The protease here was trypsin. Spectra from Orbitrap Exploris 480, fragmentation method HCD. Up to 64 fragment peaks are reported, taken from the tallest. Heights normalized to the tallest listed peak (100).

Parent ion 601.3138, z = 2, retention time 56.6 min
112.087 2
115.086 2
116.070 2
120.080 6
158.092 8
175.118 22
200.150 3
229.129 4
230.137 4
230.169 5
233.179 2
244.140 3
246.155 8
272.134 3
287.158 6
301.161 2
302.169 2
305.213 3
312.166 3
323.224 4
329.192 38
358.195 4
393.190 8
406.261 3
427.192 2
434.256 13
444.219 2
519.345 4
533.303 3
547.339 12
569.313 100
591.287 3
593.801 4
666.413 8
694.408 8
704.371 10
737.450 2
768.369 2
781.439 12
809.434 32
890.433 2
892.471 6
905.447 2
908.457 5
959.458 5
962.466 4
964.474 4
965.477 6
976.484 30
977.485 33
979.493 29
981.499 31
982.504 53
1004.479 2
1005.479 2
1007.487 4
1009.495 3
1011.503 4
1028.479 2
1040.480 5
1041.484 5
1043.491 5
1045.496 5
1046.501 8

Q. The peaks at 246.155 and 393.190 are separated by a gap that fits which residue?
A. The peaks are 147.035 apart, matching methionine (M) with oxidation with residue mass 147.035.

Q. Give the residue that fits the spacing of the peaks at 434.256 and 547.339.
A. Measured gap 113.083 versus residue mass 113.084: a match to leucine or isoleucine (L/I).

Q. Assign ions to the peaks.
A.
  112.087 imm. R-NH3
  120.080 imm. F
  158.092 y1-NH3
  175.118 y1
  229.129 y2-NH3
  246.155 y2
  305.213 cleaved tag
  329.192 y3-CH4SO
  393.190 y3
  406.261 a1
  434.256 b1
  444.219 y4-CH4SO
  519.345 a2
  547.339 b2
  569.313 parent-CH4SO(2+)
  591.287 y5-CH4SO
  666.413 a3
  694.408 b3
  704.371 y6-CH4SO
  768.369 y6
  781.439 a4
  809.434 b4
  892.471 b5-CH4SO
  1009.495 b6-H2O

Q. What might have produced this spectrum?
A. (tmtpro)-EIFN(deam)M(ox)AR
Assignment confidence: firm, 99%